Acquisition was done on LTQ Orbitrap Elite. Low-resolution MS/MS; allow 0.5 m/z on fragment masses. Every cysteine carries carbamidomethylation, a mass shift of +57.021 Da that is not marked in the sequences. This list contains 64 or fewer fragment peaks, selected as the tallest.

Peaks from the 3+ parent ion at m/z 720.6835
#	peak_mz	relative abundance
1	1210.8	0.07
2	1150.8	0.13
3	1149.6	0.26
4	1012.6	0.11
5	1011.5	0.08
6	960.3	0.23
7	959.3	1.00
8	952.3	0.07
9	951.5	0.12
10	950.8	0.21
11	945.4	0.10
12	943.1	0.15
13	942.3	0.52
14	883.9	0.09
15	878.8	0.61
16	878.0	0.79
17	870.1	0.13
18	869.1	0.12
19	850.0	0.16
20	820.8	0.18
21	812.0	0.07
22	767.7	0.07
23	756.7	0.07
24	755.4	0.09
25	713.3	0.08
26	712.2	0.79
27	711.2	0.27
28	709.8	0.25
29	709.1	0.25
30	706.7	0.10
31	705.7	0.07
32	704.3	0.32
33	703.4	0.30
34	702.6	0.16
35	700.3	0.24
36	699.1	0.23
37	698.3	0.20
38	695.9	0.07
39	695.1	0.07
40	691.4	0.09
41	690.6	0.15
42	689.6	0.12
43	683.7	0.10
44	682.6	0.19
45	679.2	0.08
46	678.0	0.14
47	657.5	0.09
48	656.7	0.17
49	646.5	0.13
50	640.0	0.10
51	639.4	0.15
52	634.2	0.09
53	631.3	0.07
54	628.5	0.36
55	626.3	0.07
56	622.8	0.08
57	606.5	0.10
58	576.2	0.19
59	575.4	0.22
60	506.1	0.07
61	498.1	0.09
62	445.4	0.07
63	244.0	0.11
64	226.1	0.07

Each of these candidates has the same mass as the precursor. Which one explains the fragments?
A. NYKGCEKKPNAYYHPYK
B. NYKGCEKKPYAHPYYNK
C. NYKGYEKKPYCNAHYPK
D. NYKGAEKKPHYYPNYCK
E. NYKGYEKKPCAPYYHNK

The answer is C. Matched b and y ions: 4 for A, 5 for B, 15 for C, 2 for D and 13 for E.

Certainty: 0.99
Annotated peaks:
244.0	y2
1149.6	y9
575.4	y9²⁺
639.4	y10²⁺
703.4	y11²⁺
767.7	y12²⁺
878.0	y14²⁺
942.3	y15²⁺
628.5	y15³⁺
626.3	b5
755.4	b6
1011.5	b8
506.1	b8²⁺
959.3	b15²⁺
226.1	y2-H2O